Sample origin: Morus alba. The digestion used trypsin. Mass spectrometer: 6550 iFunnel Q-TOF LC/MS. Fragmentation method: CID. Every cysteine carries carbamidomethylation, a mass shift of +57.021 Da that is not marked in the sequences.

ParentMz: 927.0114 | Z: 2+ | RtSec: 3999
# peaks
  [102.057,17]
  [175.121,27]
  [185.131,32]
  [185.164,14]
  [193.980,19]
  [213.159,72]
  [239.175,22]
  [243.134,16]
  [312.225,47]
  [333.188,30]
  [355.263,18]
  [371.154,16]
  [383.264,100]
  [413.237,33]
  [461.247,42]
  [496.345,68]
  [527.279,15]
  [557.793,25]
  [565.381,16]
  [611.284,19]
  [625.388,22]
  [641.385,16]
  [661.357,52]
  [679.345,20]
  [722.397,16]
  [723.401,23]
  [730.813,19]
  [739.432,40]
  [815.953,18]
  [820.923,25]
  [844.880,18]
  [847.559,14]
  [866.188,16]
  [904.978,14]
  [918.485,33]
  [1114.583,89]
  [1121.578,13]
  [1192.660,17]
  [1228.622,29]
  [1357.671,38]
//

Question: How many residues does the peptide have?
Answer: Residues: 17.

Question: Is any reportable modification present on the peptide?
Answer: No, none.

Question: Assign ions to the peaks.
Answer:
- 175.121: y1 +R
- 333.188: y3 +SA
- 461.247: y4 +Q
- 661.357: y6 +TV
- 1114.583: y10
- 557.793: y10(2+)
- 1228.622: y11 +N
- 1357.671: y12 +E
- 679.345: y12(2+)
- 820.923: y15(2+) +VAI
- 213.159: b2 +VI
- 312.225: b3 +V
- 383.264: b4 +A
- 496.345: b5 +I
- 625.388: b6 +E
- 739.432: b7 +N
- 1192.660: b11
- 722.397: b7-NH3
- 185.164: a2
- 918.485: p-NH3(2+)
- 243.134: internal IE
- 413.237: internal VAIE

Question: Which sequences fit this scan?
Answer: VIVAIENPQDITVQSAR (0.99)

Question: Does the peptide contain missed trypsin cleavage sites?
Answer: The peptide contains none.

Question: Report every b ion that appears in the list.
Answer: b2, b3, b4, b5, b6, b7 and b11.